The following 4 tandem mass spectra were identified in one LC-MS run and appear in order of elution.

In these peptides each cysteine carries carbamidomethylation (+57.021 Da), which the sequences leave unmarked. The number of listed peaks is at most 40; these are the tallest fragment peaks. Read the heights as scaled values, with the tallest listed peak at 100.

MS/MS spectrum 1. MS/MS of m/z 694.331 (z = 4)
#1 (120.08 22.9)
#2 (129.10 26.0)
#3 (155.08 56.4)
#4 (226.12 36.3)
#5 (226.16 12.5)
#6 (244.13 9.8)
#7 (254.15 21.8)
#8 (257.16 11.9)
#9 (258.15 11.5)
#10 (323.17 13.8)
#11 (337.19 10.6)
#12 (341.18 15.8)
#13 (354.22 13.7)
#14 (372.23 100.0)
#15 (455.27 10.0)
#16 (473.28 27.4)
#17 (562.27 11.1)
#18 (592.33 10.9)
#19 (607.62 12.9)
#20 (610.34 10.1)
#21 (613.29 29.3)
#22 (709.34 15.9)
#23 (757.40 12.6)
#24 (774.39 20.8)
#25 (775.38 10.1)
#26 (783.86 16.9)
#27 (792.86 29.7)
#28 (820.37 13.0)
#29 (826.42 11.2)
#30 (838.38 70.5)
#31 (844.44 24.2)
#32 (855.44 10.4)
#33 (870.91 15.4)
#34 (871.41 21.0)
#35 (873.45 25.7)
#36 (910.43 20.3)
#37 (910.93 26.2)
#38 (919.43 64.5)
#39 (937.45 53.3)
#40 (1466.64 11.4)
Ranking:
1) KQTM[Oxidation]GFEVPGVSSEENGHSFHTPQK (99%)
Modified residues: oxidation on M4
Bond coverage: 11 of 24
Source protein: HBS1-like protein (HBS1L, Q9Y450)
Protein positions: 171-195
Taxon: Homo sapiens
Annotation:
372.23	y3
473.28	y4
757.40	y6
844.44	y7
792.86	y14++
870.91	y16++
919.43	y17++
613.29	y17+++
257.16	b2
562.27	b5
709.34	b6
838.38	b7
937.45	b8
129.10	y1-H2O
258.15	y2-NH3
354.22	y3-H2O
455.27	y4-H2O
592.33	y5-H2O
826.42	y7-H2O
783.86	y14-H2O++
910.43	y17-H2O++
910.93	y17-NH3++
774.39	b7-CH4SO
820.37	b7-H2O
873.45	b8-CH4SO
155.08	int. PG
226.12	int. PQ
244.13	int. GVS
254.15	int. VPG
120.08	immonium F
871.41	y16++ iso1

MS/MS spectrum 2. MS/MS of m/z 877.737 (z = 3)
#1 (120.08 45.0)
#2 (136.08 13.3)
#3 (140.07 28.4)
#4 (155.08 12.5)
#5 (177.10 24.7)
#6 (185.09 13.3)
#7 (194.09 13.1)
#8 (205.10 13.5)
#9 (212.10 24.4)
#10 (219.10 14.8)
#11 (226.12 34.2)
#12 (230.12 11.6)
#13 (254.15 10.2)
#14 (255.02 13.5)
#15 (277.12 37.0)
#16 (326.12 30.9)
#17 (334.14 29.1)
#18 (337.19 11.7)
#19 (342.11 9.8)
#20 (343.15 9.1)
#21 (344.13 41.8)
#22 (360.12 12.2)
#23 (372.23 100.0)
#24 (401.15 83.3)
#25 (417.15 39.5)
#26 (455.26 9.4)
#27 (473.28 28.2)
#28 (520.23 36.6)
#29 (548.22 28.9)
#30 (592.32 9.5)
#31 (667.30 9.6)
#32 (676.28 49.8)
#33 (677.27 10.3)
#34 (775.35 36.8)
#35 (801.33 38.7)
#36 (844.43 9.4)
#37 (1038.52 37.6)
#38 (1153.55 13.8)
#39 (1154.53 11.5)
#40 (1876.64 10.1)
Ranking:
1) QTMGFEVPGVSSEEN[Deamidated]GHSFHTPQK (90%)
Modified residues: deamidation on N15
Bond coverage: 6 of 23
Source protein: HBS1-like protein (HBS1L, Q9Y450)
Protein positions: 172-195
Taxon: Homo sapiens
Annotation:
372.23	y3
473.28	y4
844.43	y7
1038.52	y9
1153.55	y10
230.12	b2
455.26	y4-H2O
592.32	y5-H2O
212.10	b2-H2O
343.15	b3-H2O
344.13	b3-NH3
401.15	b4-NH3
548.22	b5-NH3
676.28	b6-H2O
677.27	b6-NH3
775.35	b7-H2O
155.08	int. PG
177.10	int. GF-CO
205.10	int. GF
226.12	int. PQ
254.15	int. VPG
277.12	int. FE
334.14	int. GFE
120.08	immonium F

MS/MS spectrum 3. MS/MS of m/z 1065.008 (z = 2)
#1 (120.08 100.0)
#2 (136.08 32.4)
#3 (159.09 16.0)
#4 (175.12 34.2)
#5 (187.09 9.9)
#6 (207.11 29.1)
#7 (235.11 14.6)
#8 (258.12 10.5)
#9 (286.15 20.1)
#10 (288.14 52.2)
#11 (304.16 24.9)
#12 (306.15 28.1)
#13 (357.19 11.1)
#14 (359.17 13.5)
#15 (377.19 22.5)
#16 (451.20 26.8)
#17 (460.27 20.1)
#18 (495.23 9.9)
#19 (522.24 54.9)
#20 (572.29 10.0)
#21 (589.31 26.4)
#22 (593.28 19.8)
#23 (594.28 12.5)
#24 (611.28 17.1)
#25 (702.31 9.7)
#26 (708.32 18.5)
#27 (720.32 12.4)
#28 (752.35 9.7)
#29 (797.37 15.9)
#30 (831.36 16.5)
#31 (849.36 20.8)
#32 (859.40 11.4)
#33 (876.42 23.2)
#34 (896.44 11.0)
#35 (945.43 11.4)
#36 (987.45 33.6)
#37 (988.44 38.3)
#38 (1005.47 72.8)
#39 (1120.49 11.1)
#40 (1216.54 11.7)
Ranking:
1) ASFAYAWVLDETGEERER (99%)
Modified residues: none
Bond coverage: 12 of 17
Source protein: HBS1-like protein (HBS1L, Q9Y450)
Protein positions: 305-322
Taxon: Homo sapiens
Annotation:
175.12	y1
304.16	y2
460.27	y3
589.31	y4
876.42	y7
1005.47	y8
1120.49	y9
306.15	b3
377.19	b4
611.28	b6
797.37	b7
896.44	b8
286.15	y2-H2O
572.29	y4-NH3
859.40	y7-NH3
987.45	y8-H2O
988.44	y8-NH3
1216.54	y10-NH3
288.14	b3-H2O
359.17	b4-H2O
522.24	b5-H2O
593.28	b6-H2O
207.11	int. SF-CO
235.11	int. SF
258.12	int. AW
357.19	int. AWV
120.08	immonium F
136.08	immonium Y
159.09	immonium W

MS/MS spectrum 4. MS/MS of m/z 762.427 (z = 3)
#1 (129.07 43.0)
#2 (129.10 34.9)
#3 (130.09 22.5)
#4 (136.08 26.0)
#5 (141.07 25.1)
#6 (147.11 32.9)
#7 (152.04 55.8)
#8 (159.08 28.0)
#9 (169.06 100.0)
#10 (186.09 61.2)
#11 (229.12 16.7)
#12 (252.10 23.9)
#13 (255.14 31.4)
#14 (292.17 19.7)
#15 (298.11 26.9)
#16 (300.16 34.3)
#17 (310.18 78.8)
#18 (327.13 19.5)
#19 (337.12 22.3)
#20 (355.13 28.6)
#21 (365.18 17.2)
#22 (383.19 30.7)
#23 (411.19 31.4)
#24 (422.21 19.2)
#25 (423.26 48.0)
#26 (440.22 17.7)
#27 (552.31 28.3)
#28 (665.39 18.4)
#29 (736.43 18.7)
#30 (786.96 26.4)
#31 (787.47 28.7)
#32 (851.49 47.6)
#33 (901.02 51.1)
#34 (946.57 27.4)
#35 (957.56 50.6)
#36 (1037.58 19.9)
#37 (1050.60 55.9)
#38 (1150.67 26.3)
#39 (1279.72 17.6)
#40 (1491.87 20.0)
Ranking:
1) GQN[Deamidated]ALVELQTQRPIALELYK (99%)
Modified residues: deamidation on N3
Bond coverage: 12 of 19
Source protein: HBS1-like protein (HBS1L, Q9Y450)
Protein positions: 638-657
Taxon: Homo sapiens
Annotation:
147.11	y1
310.18	y2
423.26	y3
552.31	y4
665.39	y5
736.43	y6
946.57	y8
786.96	y13++
851.49	y14++
901.02	y15++
957.56	y16++
1050.60	y18++
186.09	b2
129.10	y1-H2O
130.09	y1-NH3
292.17	y2-H2O
169.06	b2-NH3
355.13	b4-NH3
229.12	int. VE
300.16	int. N[Deamidated]AL
136.08	immonium Y
787.47	y13++ iso1

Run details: Species of origin: Homo sapiens. The protease here was trypsin. Fragmentation technique: HCD.